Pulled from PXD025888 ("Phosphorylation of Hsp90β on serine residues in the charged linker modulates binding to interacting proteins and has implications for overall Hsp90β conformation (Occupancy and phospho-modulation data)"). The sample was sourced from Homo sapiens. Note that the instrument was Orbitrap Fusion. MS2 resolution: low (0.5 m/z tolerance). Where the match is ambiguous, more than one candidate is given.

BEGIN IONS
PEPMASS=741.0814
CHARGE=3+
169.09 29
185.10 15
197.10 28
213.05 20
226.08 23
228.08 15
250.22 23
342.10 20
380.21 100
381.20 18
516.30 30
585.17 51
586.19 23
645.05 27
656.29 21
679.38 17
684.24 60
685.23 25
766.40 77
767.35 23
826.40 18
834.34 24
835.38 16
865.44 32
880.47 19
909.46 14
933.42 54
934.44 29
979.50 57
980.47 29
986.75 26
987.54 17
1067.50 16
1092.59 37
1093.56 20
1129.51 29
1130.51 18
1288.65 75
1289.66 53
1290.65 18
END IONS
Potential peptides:
1) LK(+8.01)PDEGGEVPVLNVSYK(+8.01)PQK(+8.01) (0.99)
Monoisotopic mass: 2220.2216 Da
Precursor error: +0.3 ppm
Bonds covered: 11 of 19
From protein: ATP-binding cassette sub-family E member 1 (ABCE1, P61221)
Protein's organism: Homo sapiens
Order not fixed by the main ion series: L1-K2, P3-D4, E5-E8, P10-V11, P18-K20
Peaks accounted for: 380.21 -> y3; 766.40 -> y6; 1288.65 -> y11; 979.50 -> y8; 933.42 -> b9; 1289.66 -> y11 isotope; 1092.59 -> y9; 865.44 -> y7; 516.30 -> y4; 934.44 -> b9 isotope; 980.47 -> y8 isotope; 1129.51 -> b11; 645.05 -> y11^2+; 986.75 -> y18^2+; 834.34 -> b8; 250.22 -> b2; 767.35 -> y6 isotope; 1093.56 -> y9 isotope; 880.47 -> y16^2+; 381.20 -> y3 isotope; 1130.51 -> b11 isotope; 679.38 -> y5; 835.38 -> b8 isotope